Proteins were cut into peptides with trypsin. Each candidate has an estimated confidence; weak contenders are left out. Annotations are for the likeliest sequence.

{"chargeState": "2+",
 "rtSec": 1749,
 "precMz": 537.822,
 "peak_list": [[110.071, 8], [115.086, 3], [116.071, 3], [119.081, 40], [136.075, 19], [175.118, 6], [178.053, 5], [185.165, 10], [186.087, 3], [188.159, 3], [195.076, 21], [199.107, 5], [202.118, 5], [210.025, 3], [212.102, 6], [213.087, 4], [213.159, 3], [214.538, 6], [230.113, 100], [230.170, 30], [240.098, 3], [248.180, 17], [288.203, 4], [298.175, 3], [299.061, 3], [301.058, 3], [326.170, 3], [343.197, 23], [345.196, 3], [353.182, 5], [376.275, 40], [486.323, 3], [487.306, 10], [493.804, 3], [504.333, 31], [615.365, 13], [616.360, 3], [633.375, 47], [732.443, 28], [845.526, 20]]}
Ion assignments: y(1) at 376.275, y(2) at 504.333, y(3) at 633.375, y(4) at 732.443, y(5) at 845.526, b(2) at 230.113, b(3) at 343.197, y(2)-H2O at 486.323, y(3)-H2O at 615.365, b(2)-H2O at 212.102, b(2)-NH3 at 213.087, b(3)-NH3 at 326.170, a(2) at 202.118, int(LV-CO) at 185.165, int(LV) at 213.159, tag ion at 230.170
Rank 1: TQLVEQK[TMT6plex], probability 0.99
Mods: a TMT 6/10/11-plex tag on K7
Molecular formula: C44[13C]4H84N11[15N]O15
Share of listed intensity explained: 67%
Bonds covered: 5 of 6
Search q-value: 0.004